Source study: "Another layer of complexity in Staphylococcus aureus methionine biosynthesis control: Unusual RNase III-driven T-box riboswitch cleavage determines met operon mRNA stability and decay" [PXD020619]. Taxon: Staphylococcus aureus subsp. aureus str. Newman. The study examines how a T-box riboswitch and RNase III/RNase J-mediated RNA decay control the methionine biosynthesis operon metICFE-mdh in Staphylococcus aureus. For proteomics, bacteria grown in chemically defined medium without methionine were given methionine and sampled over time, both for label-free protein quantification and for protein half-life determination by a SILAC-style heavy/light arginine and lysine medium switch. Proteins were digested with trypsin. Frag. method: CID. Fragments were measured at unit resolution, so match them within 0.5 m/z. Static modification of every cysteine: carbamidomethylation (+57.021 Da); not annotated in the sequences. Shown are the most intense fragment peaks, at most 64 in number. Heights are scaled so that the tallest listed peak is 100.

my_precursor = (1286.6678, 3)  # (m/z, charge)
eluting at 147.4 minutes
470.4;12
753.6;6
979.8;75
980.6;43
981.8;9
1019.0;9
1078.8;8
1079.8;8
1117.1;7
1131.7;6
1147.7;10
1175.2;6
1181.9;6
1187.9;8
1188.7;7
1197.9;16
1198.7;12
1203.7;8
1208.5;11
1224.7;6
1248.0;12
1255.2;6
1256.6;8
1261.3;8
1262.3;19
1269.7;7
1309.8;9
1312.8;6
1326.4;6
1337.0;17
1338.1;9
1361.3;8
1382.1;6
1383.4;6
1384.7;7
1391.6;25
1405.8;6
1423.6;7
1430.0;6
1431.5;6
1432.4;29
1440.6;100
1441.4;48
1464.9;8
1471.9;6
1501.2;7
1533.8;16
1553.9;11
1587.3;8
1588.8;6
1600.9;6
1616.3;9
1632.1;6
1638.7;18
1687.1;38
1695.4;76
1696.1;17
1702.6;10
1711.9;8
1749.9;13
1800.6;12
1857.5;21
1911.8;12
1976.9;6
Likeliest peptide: GVAEVINDYRETGESQYLQQLQEEVPEGLIPLLK [high, 90%]
Mods: none
Calculated monoisotopic mass: 3856.9735 Da
Mass error: +2.1 ppm
Backbone bonds with an ion: 12 of 33
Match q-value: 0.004
From protein: DNA polymerase beta (rpoD, A0A0H3KFV8)
Location: 59-92
Fragment ions: 470.4 is y4+; 753.6 is y7+; 979.8 is y9+; 980.6 is y9+ iso1; 1078.8 is y10+; 1188.7 is b21-H2O++; 1197.9 is b21++; 1256.6 is y22++; 1326.4 is b23++; 1337.0 is y12+; 1338.1 is y12+ iso1; 1440.6 is b25++; 1464.9 is y13+; 1533.8 is b14+; 1588.8 is y27++; 1638.7 is b29++; 1911.8 is b17+